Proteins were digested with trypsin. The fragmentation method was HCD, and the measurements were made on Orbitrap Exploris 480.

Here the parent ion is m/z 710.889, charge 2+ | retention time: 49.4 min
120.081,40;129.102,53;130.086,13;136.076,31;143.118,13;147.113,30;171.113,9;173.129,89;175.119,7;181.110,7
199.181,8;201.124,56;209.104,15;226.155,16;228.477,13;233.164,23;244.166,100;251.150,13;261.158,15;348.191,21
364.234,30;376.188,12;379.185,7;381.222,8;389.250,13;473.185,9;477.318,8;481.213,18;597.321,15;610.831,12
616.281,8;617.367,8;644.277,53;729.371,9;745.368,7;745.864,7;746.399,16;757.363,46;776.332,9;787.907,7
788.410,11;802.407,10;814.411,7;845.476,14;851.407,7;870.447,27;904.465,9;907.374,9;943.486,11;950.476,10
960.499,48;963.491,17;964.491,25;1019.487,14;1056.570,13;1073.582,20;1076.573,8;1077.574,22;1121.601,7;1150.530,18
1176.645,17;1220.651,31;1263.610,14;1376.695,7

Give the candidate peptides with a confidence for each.
TVFIDVEEVKNK
Conf.: very high

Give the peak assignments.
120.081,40 imm F;129.102,53 y1-H2O;130.086,13 y1-NH3;136.076,31 ?;143.118,13 ?;147.113,30 y1;171.113,9 ?;173.129,89 a2;175.119,7 ?;181.110,7 ?
199.181,8 ?;201.124,56 b2;209.104,15 ?;226.155,16 ?;228.477,13 ?;233.164,23 ?;244.166,100 ?;251.150,13 ?;261.158,15 y2;348.191,21 b3
364.234,30 ?;376.188,12 internal FID;379.185,7 ?;381.222,8 ?;389.250,13 y3;473.185,9 internal DVEE;477.318,8 ?;481.213,18 ?;597.321,15 ?;610.831,12 y10++
616.281,8 ?;617.367,8 y5;644.277,53 ?;729.371,9 y6-NH3;745.368,7 ?;745.864,7 ?;746.399,16 y6;757.363,46 ?;776.332,9 ?;787.907,7 ?
788.410,11 ?;802.407,10 ?;814.411,7 ?;845.476,14 y7;851.407,7 ?;870.447,27 ?;904.465,9 ?;907.374,9 ?;943.486,11 ?;950.476,10 ?
960.499,48 y8;963.491,17 ?;964.491,25 ?;1019.487,14 ?;1056.570,13 ?;1073.582,20 y9;1076.573,8 ?;1077.574,22 ?;1121.601,7 ?;1150.530,18 ?
1176.645,17 ?;1220.651,31 y10;1263.610,14 ?;1376.695,7 ?
Further peaks fit a co-eluting peptide: HATGNYIIIMDADLSHHPK, charge 3, m/z 711.69; its peaks: 209.104 b2 | 244.166 y2 | 381.222 y3 | 481.213 b5 | 644.277 b6 | 757.363 b7 | 870.447 b8 | 904.465 y8 | 1019.487 y9 | 1150.530 y10 | 1263.610 y11 | 1376.695 y12